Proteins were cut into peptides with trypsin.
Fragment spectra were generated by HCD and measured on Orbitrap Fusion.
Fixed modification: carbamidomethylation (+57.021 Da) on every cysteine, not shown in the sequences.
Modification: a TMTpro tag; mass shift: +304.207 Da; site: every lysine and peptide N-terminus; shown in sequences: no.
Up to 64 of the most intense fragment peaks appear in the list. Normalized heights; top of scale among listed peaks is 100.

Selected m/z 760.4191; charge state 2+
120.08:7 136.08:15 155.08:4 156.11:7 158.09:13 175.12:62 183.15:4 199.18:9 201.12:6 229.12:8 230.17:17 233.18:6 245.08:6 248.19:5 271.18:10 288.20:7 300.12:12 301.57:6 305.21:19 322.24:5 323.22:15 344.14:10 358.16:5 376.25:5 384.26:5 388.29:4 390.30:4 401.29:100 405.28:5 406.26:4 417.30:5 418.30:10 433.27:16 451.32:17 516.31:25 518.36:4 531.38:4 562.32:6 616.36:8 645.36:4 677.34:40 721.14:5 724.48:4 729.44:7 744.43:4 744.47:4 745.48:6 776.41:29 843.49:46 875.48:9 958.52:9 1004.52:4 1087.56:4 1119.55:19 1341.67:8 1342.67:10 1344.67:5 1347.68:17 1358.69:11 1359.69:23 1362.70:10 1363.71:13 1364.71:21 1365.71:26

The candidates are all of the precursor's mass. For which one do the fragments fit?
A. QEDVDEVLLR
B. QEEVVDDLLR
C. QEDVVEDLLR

Selected: C, QEDVVEDLLR. Count the b and y ions that match: 12 for A, 10 for B and 16 for C.

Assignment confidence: confident
Matched peaks:
175.12  y1
288.20  y2
401.29  y3
516.31  y4
645.36  y5
744.43  y6
843.49  y7
958.52  y8
1087.56  y9
433.27  b1
562.32  b2
677.34  b3
776.41  b4
875.48  b5
1004.52  b6
1119.55  b7
158.09  y1-NH3
271.18  y2-NH3
384.26  y3-NH3
405.28  a1
201.12  int. VE-CO
229.12  int. VE
245.08  int. ED
344.14  int. EDV
358.16  int. EDL
305.21  whole tag